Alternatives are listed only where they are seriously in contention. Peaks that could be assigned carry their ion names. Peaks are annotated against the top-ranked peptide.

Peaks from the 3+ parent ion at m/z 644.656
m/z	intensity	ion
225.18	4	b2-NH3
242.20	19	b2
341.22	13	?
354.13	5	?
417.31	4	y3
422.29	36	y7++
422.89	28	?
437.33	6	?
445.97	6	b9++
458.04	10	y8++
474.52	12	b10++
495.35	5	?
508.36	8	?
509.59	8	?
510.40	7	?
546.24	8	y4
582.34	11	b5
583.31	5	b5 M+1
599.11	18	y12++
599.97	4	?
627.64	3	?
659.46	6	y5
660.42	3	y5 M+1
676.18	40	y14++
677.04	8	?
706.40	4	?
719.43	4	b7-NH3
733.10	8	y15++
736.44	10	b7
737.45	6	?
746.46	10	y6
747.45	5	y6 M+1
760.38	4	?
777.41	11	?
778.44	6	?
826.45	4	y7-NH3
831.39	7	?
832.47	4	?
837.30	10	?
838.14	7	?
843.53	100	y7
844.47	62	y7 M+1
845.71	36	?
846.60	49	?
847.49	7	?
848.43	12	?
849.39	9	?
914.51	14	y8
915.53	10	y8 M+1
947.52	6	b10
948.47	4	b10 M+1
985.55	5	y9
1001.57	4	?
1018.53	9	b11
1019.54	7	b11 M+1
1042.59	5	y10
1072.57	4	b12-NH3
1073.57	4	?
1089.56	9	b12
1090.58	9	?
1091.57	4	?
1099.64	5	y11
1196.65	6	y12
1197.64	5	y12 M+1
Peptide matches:
1) LQPENPGPGGAAPSLEQNR, 99%
Modified residues: none; Molecular formula: C81H130N26O29; Explained intensity: 62%; Bonds covered: 13 of 18; Protein: Ribosomal RNA processing protein 1 homolog B (RRP1B, Q14684); Taxon: Homo sapiens; Termini: one end was not made by the enzyme; Residues whose order the peaks leave open: L1-Q2, P3-E4, P6-G7, Q17-R19

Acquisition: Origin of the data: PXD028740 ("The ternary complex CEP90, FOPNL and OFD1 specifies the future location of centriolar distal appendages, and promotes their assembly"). The biological source of the sample is Homo sapiens. Experimental condition: strain: HEK293 Flp-In T-REx; material: centrosome-nucleus complexes; extract: streptavidin pull-down (BioID). The protein sample was treated with trypsin for digestion. Setup: Orbitrap Fusion, CID. MS2 resolution: low (0.5 m/z tolerance).